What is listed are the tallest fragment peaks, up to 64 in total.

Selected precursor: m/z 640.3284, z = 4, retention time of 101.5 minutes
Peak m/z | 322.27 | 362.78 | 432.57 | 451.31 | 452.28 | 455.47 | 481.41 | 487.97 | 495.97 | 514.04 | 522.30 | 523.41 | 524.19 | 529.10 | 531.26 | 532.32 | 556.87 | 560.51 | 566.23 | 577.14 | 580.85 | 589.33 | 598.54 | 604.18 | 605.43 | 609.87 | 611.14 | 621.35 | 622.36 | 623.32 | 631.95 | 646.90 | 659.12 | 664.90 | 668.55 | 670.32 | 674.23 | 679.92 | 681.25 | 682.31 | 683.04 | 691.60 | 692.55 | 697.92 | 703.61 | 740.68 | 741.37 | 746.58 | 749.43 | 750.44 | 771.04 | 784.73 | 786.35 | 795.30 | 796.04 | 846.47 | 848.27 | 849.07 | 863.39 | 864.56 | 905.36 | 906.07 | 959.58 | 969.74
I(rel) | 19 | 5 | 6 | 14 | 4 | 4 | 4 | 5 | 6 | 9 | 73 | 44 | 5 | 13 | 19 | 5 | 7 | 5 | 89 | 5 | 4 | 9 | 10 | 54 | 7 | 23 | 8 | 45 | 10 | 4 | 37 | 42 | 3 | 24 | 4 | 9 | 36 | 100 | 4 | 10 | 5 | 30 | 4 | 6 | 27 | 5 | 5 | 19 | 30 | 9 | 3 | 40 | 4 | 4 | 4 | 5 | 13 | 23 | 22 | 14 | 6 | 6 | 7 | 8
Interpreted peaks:
322.27  y2
451.31  y3
522.30  y4
621.35  y5
749.43  y6
863.39  y7
362.78  b4++
691.60  b11++
784.73  b12++
848.27  b13++
566.23  b13+++
604.18  b14+++
679.92  b16+++
746.58  b18+++
846.47  y7-NH3
682.31  b11-H2O++
646.90  b15+++ or b10-H2O++
703.61  b17+++ or y12++
452.28  y3 M+1
622.36  y5 M+1
750.44  y6 M+1
864.56  y7 M+1
Shortlist:
  [+229.1629]-FPHLAGHYGTAWQNQVAEFR [very strong]
Modified residues: a TMT 6/10/11-plex tag on the N-terminus
Precursor mass error: +1.1 ppm
Explained intensity: 62%
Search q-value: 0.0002
Order not fixed by the main ion series: F1-L4, A5-A11, F19-R20

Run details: Sample origin: Paratrimastix pyriformis. Sample conditions: material: cells; tmt channels: differential centrifugation subcellular fractions (LOPIT). Digest: trypsin. Instrument: Orbitrap Fusion (fragmentation by CID). Fragment m/z values are accurate only to about 0.5.